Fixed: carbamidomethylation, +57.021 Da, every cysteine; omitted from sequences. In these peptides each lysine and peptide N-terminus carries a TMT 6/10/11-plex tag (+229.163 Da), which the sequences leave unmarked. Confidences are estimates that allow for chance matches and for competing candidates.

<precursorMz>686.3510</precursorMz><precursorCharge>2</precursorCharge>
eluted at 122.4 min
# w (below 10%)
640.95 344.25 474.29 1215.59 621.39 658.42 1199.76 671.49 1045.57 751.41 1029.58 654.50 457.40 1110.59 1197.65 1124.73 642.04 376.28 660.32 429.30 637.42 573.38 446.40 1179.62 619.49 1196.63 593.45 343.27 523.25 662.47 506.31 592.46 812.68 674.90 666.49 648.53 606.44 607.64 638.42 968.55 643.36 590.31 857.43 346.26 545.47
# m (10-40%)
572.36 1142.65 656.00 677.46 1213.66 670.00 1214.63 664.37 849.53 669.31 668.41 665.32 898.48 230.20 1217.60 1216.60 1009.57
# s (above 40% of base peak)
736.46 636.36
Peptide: PFFDICTSR (almost certain, 99%)
Theoretical neutral mass: 1370.6856 Da; Mass error: +1.4 ppm; Explained intensity: 49%; Protein match: mRNA-capping enzyme (RNGTT, O60942); Residues: 414-422; Protein's organism: Homo sapiens; Stretches of unproven order: none
Matched peaks: b4 = 736.46, y5 = 636.36, prec-H2O 2+ = 677.46, b5 = 849.53, y7 = 898.48, b6 = 1009.57, b2 = 474.29, b3 = 621.39, y8 = 1045.57, y6 = 751.41, b7 = 1110.59, b8 = 1197.65, y6 2+ = 376.28, y5 iso1 = 637.42, a2 = 446.40, b8-H2O = 1179.62, a3 = 593.45, y4 = 523.25, y4-NH3 = 506.31, y3-NH3 = 346.26

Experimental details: In terms of species, the sample is from Homo sapiens. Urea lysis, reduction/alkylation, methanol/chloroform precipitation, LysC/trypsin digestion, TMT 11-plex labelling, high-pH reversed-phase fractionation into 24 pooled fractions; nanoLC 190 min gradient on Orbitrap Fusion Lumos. Sample conditions: run type: fraction series; strain: Jurkat; material: cells; health: T-cell acute lymphoblastic leukemia cell line; time: 4 hours; tmt channels: vehicle (DMSO) x3, ALV1 1 µM, ALV2 1 µM; fraction: 22. The peptides come from proteins digested with trypsin. Data were collected with CID fragmentation on Orbitrap Fusion Lumos. Fragment masses are of low resolution, good to about 0.5 m/z.